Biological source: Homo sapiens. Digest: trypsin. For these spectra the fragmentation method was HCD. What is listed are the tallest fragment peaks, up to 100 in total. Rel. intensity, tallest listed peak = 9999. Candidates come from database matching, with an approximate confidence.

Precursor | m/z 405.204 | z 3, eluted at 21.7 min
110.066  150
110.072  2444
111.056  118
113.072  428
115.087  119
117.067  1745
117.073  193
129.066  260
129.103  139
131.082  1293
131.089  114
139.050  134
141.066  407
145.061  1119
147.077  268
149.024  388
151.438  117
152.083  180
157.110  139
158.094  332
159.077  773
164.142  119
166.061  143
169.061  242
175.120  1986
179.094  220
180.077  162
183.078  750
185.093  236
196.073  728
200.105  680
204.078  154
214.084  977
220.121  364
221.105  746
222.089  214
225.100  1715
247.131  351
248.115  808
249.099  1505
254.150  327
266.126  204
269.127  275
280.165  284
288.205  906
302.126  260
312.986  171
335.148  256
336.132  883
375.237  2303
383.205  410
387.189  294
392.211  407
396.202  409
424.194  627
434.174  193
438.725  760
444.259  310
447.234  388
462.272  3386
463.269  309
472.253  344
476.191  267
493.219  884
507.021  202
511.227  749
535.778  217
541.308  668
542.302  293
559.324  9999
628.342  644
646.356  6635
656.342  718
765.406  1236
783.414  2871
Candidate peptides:
#1 GSSAQHSPSSLR | 0.99
Modified residues: none | Molecular formula: C48H80N18O19 | Calculated monoisotopic mass: 1212.5847 Da | Protein's organism: Homo sapiens | Measured neutral mass: 1212.590 Da | Residues the ladder does not order: G1-S2, S3-Q5
Matched peaks: 175.120 is y1 | 288.205 is y2 | 375.237 is y3 | 462.272 is y4 | 559.324 is y5 | 280.165 is y5²⁺ | 646.356 is y6 | 783.414 is y7 | 392.211 is y7²⁺ | 145.061 is b2 | 157.110 is y1-H2O | 158.094 is y1-NH3 | 444.259 is y4-H2O | 541.308 is y5-H2O | 542.302 is y5-NH3 | 628.342 is y6-H2O | 765.406 is y7-H2O | 383.205 is y7-H2O²⁺ | 447.234 is y8-H2O²⁺ | 214.084 is b3-H2O | 117.067 is a2 | 131.082 is int(SA-CO) | 141.066 is int(SA-H2O) | 159.077 is int(SA) | 185.093 is int(SP) | 200.105 is int(AQ) | 225.100 is int(HS) | 266.126 is int(QH) | 424.194 is int(SAQH) | 110.072 is immonium H